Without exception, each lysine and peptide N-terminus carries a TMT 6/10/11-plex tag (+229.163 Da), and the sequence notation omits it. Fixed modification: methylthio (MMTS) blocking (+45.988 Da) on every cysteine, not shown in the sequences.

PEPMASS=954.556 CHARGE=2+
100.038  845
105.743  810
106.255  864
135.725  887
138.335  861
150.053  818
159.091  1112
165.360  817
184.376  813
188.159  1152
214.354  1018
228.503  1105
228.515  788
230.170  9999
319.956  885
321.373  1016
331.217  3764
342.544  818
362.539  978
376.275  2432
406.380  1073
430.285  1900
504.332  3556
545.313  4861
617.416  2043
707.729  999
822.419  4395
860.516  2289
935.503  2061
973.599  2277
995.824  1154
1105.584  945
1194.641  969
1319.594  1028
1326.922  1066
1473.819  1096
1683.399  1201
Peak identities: {"imm W": 159.09, "whole tag": 230.17, "b1": 331.22, "y1": 376.28, "b2": 430.29, "y2": 504.33, "b3": 545.31, "y3": 617.42, "b5": 822.42, "y5": 860.52, "b6": 935.50, "y6": 973.60}
Ranking:
#1 TVDYNILGWLQK	almost certain
PTMs: only the fixed ones | Elemental formula: C84[13C]8H144N18[15N]2O23 | Calculated mass: 1907.0922 Da | Explained intensity: 63% | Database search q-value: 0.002 | Precursor neutral mass: 1907.097 Da | Stretches of unproven order: Y4-N5, G8-W9

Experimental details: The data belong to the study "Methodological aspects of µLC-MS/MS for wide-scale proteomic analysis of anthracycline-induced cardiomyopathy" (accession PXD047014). The biological source of the sample is Oryctolagus cuniculus. LV myocardium lysed in SDC/urea, TCEP/MMTS, acetone precipitation, Lys-C/trypsin digestion, TMT 10-plex labelling and pooling, high-pH reversed-phase fractionation, microflow (HALO C18, 1 mm) or nanoflow LC on Q Exactive Plus, positive mode MS2. Sample details: strain: New Zealand White; material: left ventricular myocardium; tmt channels: daunorubicin-treated and saline control, 3 animals each. The protease here was trypsin. Fragmentation method: HCD.